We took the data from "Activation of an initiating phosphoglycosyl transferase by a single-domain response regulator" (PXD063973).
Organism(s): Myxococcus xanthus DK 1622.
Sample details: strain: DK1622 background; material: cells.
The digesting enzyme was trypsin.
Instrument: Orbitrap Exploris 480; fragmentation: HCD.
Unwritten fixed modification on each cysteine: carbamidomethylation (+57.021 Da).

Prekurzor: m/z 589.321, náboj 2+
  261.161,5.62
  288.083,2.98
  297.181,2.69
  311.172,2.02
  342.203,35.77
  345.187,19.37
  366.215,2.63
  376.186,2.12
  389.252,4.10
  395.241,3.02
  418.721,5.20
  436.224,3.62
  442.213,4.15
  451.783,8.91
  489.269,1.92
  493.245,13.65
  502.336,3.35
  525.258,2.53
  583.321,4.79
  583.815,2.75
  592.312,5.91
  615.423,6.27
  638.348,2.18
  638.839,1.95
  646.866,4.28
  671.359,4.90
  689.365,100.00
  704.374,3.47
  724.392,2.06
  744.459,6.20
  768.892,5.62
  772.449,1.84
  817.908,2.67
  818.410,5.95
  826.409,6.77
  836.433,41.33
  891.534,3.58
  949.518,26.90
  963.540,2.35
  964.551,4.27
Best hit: DILFPVGGMTK
Confidence in the match: 99%
Modified residues: none
Calculated mass: 1176.6213 Da
Explained intensity: 73%
Protein match: tRNA-specific 2-thiouridylase MnmA (mnmA, Q1D6N0)
Location: 160-170
Taxon: Myxococcus xanthus
Measured neutral mass: 1176.627 Da
Order taken from the database: D1-I2, G8-K11
Fragment annotation: 261.16 [LF internal], 311.17 [PVGG internal], 342.20 [b3], 345.19 [y7^2], 418.72 [y8^2], 436.22 [y4], 442.21 [PVGGM internal], 489.27 [b4], 493.25 [y5], 592.31 [y6], 671.36 [y7-H2O], 689.37 [y7], 836.43 [y8], 949.52 [y9]